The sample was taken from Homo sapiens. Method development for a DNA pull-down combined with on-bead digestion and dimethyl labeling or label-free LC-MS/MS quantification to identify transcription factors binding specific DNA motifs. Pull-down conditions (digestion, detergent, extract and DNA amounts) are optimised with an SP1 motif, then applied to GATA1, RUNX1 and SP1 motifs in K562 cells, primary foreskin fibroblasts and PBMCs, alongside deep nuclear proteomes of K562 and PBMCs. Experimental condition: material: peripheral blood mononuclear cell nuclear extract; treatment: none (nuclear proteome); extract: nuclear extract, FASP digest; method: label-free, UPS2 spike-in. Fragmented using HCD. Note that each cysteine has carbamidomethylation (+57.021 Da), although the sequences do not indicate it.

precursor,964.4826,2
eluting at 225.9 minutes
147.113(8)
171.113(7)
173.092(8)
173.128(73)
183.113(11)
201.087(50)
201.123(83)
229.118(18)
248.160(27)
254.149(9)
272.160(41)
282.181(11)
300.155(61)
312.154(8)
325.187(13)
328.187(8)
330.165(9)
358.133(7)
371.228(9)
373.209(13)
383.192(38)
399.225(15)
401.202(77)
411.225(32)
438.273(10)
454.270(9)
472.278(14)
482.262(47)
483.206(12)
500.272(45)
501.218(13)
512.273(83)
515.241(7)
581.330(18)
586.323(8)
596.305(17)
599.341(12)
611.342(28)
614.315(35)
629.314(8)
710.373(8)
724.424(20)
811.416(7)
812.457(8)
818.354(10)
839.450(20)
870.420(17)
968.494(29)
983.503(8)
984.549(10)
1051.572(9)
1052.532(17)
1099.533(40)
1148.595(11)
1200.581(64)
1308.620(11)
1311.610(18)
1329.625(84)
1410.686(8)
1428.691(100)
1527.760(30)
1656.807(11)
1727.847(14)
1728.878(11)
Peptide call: TVAEVVETMEDLVTYTK (prob. 99%)
Mods: none; Formula: C84H138N18O31S; Precursor mass error: +0.5 ppm; Share of listed intensity explained: 83%; Cleavages seen: 15 of 16; Protein match: Vinculin (VCL, P18206); Residues: 146-162; Stretches of unproven order: T1-V2
Fragment annotation:
147.113 → y(1)
248.160 → y(2)
411.225 → y(3)
512.273 → y(4)
611.342 → y(5)
724.424 → y(6)
839.450 → y(7)
968.494 → y(8)
1099.533 → y(9)
1200.581 → y(10)
1329.625 → y(11)
1428.691 → y(12)
1527.760 → y(13)
1656.807 → y(14)
1727.847 → y(15)
201.123 → b(2)
272.160 → b(3)
401.202 → b(4)
500.272 → b(5)
599.341 → b(6)
1311.610 → y(11)-H2O
1410.686 → y(12)-H2O
183.113 → b(2)-H2O
254.149 → b(3)-H2O
383.192 → b(4)-H2O
482.262 → b(5)-H2O
581.330 → b(6)-H2O
710.373 → b(7)-H2O
811.416 → b(8)-H2O
173.128 → a(2)
373.209 → a(4)
472.278 → a(5)
171.113 → int(VA)
173.092 → int(AE-CO)
201.087 → int(AE)
229.118 → int(EV)
300.155 → int(VAE)
312.154 → int(VET-H2O)
328.187 → int(EVV)
330.165 → int(VET)
399.225 → int(VAEV)